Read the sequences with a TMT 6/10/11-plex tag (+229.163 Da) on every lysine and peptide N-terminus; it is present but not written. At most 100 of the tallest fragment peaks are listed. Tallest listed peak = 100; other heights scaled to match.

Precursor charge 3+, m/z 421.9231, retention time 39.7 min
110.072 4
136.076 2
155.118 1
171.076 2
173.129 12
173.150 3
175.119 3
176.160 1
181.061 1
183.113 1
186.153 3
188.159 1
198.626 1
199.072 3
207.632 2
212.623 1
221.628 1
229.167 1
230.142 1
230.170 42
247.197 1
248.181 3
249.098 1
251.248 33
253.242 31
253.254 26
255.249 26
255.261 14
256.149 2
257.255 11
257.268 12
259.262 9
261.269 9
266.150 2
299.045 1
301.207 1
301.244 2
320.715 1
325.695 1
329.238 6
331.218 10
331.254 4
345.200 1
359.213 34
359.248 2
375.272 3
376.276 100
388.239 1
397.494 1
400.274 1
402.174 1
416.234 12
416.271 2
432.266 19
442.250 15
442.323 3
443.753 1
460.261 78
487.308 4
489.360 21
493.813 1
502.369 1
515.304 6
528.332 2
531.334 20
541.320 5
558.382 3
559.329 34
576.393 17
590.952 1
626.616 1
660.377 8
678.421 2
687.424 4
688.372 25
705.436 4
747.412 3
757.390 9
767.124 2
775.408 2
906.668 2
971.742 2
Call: ETVESLK
Certainty: 99%
Alternative assignments: n/a
Mods: only the fixed ones; Formula: C50[13C]8H100N10[15N]2O18; Matched intensity: 61%; Precursor neutral mass: 1262.747 Da
Annotation:
230.170 → whole tag
331.218 → a1
359.213 → b1
359.248 → y1-17
376.276 → y1
432.266 → a2
442.250 → b2-18
460.261 → b2
489.360 → y2
531.334 → a3
541.320 → b3-18
558.382 → y3-18
559.329 → b3
576.393 → y3
660.377 → a4
687.424 → y4-18
688.372 → b4
705.436 → y4
747.412 → a5
757.390 → b5-18
775.408 → b5

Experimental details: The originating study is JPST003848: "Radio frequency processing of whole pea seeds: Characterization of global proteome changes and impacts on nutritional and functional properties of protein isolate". The sample originates from Lathyrus oleraceus subsp. oleraceus. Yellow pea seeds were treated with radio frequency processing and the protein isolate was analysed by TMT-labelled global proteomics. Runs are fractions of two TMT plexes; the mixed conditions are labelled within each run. The sample: material: seed protein isolate. Enzyme: trypsin. The instrument used was Q Exactive.